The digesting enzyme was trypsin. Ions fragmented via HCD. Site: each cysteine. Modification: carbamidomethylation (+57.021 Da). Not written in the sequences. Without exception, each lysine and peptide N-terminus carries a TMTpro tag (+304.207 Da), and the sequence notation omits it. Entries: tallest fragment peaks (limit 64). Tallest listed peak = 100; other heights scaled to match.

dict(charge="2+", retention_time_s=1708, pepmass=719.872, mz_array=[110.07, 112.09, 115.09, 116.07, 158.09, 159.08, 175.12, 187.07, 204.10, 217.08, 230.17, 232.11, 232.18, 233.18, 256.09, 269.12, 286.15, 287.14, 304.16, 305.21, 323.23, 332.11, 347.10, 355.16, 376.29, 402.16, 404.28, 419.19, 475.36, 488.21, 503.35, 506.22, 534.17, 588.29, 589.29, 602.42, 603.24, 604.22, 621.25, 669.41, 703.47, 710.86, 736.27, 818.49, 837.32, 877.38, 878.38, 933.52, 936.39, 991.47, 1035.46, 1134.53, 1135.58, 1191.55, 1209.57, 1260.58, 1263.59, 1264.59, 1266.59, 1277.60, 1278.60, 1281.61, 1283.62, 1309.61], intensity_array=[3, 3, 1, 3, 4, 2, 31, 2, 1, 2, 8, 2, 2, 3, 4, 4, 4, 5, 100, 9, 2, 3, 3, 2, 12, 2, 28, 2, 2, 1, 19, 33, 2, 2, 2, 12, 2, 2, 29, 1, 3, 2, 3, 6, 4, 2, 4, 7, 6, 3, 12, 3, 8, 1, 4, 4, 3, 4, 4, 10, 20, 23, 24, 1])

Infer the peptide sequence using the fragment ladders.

The neutral mass is 1437.729 Da for the 2+ precursor at m/z 719.872.

We read the y series from the C-terminus, starting from water plus a proton (19.018):
y1 175.12: +156.10 = R
y2 304.16: +129.04 = E
y3 419.19: +115.03 = D
y4 506.22: +87.03 = S
y5 621.25: +115.03 = D
y6 736.27: +115.02 = D
y7 837.32: +101.05 = T
y8 936.39: +99.07 = V
y9 1035.46: +99.07 = V
From: last y ion; to: whole peptide (MH+); difference: 403.28 = V with the terminal +304.21

b ions read from the N-terminal end; the starting point is a proton (1.007):
b1 404.28: +403.27 = V with the terminal +304.21
b2 503.35: +99.07 = V
b3 602.42: +99.07 = V
b4 703.47: +101.05 = T
b5 818.49: +115.02 = D
b6 933.52: +115.03 = D
b8 1135.58: +202.06 = tentatively A + M, or D + S, order unknown
MH+ less water exceeds the last b ion by 285.15, corresponding to tentatively E + R, or V + W, order unknown

Sequence matched: VVVTDDSDER (theoretical mass 1437.727 Da).

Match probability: 99%
What each peak is: immonium R-NH3 = 112.09, y1-NH3 = 158.09, y1 = 175.12, int TD = 217.08, y2-H2O = 286.15, y2-NH3 = 287.14, y2 = 304.16, tag ion = 305.21, int TDD = 332.11, a1 = 376.29, y3-NH3 = 402.16, b1 = 404.28, y3 = 419.19, a2 = 475.36, y4-H2O = 488.21, b2 = 503.35, y4 = 506.22, b3 = 602.42, y5-H2O = 603.24, y5-NH3 = 604.22, y5 = 621.25, b4 = 703.47, precursor-H2O++ = 710.86, y6 = 736.27, b5 = 818.49, y7 = 837.32, b6 = 933.52, y8 = 936.39, y9 = 1035.46, b8 = 1135.58